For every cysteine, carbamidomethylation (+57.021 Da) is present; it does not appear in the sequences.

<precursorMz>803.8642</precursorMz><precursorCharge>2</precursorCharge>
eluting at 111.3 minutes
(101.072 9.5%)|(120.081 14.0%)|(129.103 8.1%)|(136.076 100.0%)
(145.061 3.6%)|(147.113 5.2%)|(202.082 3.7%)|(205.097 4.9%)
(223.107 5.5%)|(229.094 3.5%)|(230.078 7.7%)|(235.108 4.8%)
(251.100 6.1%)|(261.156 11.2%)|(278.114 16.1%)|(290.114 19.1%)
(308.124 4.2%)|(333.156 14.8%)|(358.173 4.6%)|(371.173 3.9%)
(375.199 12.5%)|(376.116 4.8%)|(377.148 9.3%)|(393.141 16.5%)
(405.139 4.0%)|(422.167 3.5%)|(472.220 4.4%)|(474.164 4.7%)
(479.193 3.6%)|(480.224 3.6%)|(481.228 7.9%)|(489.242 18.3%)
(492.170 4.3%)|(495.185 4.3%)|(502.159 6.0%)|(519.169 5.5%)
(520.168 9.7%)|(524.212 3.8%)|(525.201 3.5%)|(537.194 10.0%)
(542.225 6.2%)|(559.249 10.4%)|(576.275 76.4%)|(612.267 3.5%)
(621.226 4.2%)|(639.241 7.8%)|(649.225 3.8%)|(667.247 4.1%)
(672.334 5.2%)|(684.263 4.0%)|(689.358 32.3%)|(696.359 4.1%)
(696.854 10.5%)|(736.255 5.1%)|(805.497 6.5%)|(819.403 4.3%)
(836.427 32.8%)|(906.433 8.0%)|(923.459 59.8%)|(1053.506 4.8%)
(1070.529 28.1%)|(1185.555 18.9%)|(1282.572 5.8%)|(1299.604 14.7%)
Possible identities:
* GSYNDFSFISNNNK [99%]
PTMs: none
Elemental formula: C70H99N19O25
Monoisotopic mass: 1605.7059 Da
Explained intensity: 80%
Bonds covered: 12 of 13
From protein: Phosphatidylserine decarboxylase proenzyme, mitochondrial (PISD, A0A8V0ZTP0)
Protein positions: 361-374
Taxon: Gallus gallus
Observed mass: 1605.714 Da
Residues the ladder does not order: G1-S2
Peak annotations: 147.113 y1; 261.156 y2; 375.199 y3; 489.242 y4; 576.275 y5; 689.358 y6; 836.427 y7; 923.459 y8; 1070.529 y9; 1185.555 y10; 1299.604 y11; 145.061 b2; 308.124 b3; 422.167 b4; 537.194 b5; 684.263 b6; 129.103 y1-H2O; 358.173 y3-NH3; 472.220 y4-NH3; 559.249 y5-NH3; 672.334 y6-NH3; 819.403 y7-NH3; 906.433 y8-NH3; 1053.506 y9-NH3; 1282.572 y11-NH3; 290.114 b3-H2O; 405.139 b4-NH3; 520.168 b5-NH3; 202.082 int(SN); 229.094 int(NN); 230.078 int(ND); 235.108 int(FS); 278.114 int(YN); 377.148 int(NDF); 393.141 int(YND); 120.081 immonium F; 136.076 immonium Y

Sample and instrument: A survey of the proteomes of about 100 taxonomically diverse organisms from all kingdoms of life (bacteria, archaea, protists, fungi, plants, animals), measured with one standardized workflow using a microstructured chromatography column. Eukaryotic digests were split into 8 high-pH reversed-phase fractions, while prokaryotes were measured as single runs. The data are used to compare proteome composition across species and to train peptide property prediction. Recorded for this sample: organism: Gallus gallus; fraction: high-pH fraction 7. Protease for the digest: trypsin. Precursors were fragmented using HCD; instrument: Q Exactive.